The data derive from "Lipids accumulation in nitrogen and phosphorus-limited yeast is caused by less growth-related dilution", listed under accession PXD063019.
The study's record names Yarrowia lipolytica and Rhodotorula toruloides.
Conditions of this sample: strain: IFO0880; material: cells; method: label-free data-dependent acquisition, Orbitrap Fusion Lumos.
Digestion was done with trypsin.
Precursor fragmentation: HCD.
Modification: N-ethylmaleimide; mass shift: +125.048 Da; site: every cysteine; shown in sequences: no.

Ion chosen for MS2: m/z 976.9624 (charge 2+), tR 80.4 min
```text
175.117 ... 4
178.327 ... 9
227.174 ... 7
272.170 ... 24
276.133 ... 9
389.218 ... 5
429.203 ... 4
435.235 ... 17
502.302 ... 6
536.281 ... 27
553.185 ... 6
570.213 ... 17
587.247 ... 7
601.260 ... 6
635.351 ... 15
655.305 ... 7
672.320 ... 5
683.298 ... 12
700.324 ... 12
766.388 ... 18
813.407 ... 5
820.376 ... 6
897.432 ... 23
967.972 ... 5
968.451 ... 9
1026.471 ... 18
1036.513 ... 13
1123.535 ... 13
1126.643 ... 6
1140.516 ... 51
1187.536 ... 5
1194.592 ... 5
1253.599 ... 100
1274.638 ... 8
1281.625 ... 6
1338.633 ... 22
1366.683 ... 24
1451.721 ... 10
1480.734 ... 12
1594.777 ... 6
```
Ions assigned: y1 at 175.117; y2 at 272.170; y3 at 435.235; y4 at 536.281; y5 at 635.351; y6 at 766.388; y7 at 897.432; y8 at 1026.471; y9 at 1140.516; y10 at 1253.599; y11 at 1366.683; y12 at 1480.734; y13 at 1594.777; b6 at 587.247; b7 at 700.324; b8 at 813.407; b11 at 1187.536; b6-17 at 570.213; b7-17 at 683.298; prec-17(2+) at 968.451; int. IL at 227.174
Candidate: VGDSNNILNEMMVTYPR (prob. 0.99)
Modifications: none | Chemical formula: C82H133N23O28S2 | Monoisotopic mass: 1951.9132 Da | Precursor mass error: -1.5 ppm | Observed mass: 1951.910 Da | Specificity: one end was not made by the enzyme | Order not shown by the fragments: V1-S4